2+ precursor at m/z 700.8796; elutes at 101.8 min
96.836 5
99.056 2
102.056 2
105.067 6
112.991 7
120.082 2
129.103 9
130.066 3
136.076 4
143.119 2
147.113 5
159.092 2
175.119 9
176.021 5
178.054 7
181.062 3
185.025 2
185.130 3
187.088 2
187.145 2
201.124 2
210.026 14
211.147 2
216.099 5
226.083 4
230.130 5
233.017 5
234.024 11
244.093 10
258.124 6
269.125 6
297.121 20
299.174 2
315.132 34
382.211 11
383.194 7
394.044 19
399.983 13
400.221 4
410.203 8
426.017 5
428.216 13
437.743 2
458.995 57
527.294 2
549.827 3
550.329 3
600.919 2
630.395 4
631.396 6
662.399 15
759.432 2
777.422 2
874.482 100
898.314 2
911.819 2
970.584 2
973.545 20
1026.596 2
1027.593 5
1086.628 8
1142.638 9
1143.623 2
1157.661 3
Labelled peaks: 175.119 -> y1 +R, 662.399 -> y5, 777.422 -> y6 +D, 874.482 -> y7 +P, 437.743 -> y7(2+), 973.545 -> y8 +V, 1086.628 -> y9 +L, 1157.661 -> y10 +A, 244.093 -> b2 +EN, 315.132 -> b3 +A, 428.216 -> b4 +L, 226.083 -> b2-H2O, 297.121 -> b3-H2O, 410.203 -> b4-H2O, 102.056 -> a1, 216.099 -> a2, 400.221 -> a4, 185.130 -> int AL, 299.174 -> int NAL, 120.082 -> imm(F)
Possible sequences: {"ENALVPDQVIFR": "near certain, 99%"}
Molecular formula: C63H101N17O19
Calculated mass: 1399.7460 Da
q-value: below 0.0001
Order taken from the database: E1-N2, Q8-F11

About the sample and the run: Protein digestion was performed with trypsin. The data come from Q Exactive.